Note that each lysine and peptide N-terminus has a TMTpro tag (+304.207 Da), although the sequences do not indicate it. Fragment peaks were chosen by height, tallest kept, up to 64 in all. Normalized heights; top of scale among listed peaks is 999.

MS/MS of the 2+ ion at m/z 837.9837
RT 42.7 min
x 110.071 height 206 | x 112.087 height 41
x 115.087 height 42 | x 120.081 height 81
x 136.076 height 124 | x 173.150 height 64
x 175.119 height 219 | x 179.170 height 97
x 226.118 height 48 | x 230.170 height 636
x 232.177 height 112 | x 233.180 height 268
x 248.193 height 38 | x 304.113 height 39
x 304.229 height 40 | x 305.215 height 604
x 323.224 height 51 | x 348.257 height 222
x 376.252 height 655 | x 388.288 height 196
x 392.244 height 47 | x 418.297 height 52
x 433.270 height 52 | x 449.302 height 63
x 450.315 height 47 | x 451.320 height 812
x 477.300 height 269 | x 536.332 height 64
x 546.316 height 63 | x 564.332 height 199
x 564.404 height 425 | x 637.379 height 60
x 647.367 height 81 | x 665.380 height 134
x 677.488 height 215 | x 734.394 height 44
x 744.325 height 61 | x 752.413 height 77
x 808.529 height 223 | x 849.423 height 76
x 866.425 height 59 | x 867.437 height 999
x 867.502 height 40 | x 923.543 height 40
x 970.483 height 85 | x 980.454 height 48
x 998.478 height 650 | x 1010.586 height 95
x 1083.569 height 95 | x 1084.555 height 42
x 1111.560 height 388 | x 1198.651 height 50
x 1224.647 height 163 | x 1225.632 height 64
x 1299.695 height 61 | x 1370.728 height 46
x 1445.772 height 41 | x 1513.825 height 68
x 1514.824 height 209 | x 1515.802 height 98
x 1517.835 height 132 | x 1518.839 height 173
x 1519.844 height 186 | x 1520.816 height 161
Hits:
1. ATSTSDMLLK [0.99]
Matched intensity: 63%; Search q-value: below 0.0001; Protein match: Pre-mRNA-splicing factor RBM22 (RBM22, Q9NW64); Residues: 140-149; Organism: Homo sapiens; Precursor neutral mass: 1673.953 Da
Assigned peaks: y1 = 451.32, y2 = 564.40, y3 = 677.49, y4 = 808.53, y6 = 1010.59, b1 = 376.25, b2 = 477.30, b3 = 564.33, b4 = 665.38, b5 = 752.41, b6 = 867.44, b7 = 998.48, b8 = 1111.56, b9 = 1224.65, b3-H2O = 546.32, b4-H2O = 647.37, b5-H2O = 734.39, b6-H2O = 849.42, a1 = 348.26, a2 = 449.30, a3 = 536.33, a4 = 637.38, a7 = 970.48, a8 = 1083.57, int. TSD = 304.11, tag ion = 305.22

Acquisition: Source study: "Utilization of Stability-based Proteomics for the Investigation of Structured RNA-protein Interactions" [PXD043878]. The sample was taken from Homo sapiens. The sample: strain: LNCaP; material: nuclear lysate. Digestion: trypsin. Acquired on Orbitrap Exploris 480 with HCD.